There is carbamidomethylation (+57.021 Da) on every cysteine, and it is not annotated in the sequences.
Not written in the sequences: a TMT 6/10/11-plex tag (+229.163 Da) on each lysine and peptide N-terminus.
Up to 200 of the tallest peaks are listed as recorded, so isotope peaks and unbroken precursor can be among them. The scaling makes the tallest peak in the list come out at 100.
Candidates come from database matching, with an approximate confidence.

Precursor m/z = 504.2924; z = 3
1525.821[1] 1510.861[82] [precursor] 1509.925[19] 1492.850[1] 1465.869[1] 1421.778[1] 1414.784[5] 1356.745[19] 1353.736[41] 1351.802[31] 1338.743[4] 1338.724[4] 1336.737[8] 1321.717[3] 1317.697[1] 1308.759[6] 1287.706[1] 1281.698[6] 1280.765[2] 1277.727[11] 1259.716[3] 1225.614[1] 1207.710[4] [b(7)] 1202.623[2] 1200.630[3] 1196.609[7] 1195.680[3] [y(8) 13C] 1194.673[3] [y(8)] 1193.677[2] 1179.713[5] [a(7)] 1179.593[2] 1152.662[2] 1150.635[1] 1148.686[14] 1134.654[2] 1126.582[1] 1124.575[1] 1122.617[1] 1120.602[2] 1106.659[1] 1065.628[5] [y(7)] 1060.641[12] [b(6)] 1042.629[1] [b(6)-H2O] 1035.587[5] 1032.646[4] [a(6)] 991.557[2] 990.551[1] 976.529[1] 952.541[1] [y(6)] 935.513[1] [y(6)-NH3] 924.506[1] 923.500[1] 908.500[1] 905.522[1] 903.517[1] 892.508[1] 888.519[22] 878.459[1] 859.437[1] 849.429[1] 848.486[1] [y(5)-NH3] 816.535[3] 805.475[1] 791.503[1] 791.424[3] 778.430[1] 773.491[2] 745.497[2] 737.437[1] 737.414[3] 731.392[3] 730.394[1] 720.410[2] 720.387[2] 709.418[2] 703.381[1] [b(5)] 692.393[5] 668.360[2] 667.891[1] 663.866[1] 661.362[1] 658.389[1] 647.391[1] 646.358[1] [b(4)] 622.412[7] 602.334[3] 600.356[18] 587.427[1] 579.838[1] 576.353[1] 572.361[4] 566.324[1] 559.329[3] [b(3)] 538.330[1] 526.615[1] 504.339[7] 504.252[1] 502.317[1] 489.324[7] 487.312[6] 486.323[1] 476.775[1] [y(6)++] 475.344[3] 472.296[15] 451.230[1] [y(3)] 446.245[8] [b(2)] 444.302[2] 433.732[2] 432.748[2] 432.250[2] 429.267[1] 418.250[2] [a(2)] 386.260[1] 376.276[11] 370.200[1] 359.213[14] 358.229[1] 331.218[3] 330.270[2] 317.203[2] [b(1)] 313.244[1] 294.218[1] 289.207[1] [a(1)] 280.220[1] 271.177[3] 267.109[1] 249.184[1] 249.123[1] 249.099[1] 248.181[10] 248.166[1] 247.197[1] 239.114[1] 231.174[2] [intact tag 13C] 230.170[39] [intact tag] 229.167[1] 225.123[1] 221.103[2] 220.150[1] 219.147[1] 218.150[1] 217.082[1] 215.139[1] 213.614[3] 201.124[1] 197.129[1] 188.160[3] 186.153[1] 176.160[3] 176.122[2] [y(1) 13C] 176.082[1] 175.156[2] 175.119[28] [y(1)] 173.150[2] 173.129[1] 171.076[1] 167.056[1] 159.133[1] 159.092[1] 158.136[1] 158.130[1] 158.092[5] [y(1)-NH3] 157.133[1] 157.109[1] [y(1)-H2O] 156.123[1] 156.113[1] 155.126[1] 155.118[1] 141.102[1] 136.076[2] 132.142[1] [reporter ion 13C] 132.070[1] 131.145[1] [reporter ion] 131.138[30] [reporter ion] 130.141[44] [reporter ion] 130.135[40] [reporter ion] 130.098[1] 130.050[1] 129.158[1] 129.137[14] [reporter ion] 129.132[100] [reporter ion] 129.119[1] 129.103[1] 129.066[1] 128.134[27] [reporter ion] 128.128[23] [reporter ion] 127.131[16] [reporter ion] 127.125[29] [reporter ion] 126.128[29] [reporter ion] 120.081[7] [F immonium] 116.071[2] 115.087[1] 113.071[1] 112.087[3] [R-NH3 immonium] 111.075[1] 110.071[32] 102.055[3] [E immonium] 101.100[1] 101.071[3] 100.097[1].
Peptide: SELSGKFER [0.90]
Mods: only the fixed ones
Intensity explained: 54%
Cleavages seen: 8 of 8
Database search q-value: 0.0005
Order not fixed by the main ion series: none

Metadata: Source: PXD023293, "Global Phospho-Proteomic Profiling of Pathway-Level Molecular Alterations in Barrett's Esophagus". The biological material was derived from Homo sapiens. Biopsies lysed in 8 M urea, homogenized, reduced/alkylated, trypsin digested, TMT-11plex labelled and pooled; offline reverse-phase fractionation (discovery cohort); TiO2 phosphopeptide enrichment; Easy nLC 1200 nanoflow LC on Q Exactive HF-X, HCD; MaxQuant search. The sample: material: esophageal biopsy; multiplexed: Barrett's esophagus, paired adjacent normal and non-Barrett's control biopsies. Proteins were subjected to digestion with trypsin. The instrument was Q Exactive HF-X. Fragment m/z values are singly charged equivalents where a charge could be assigned, and as recorded otherwise.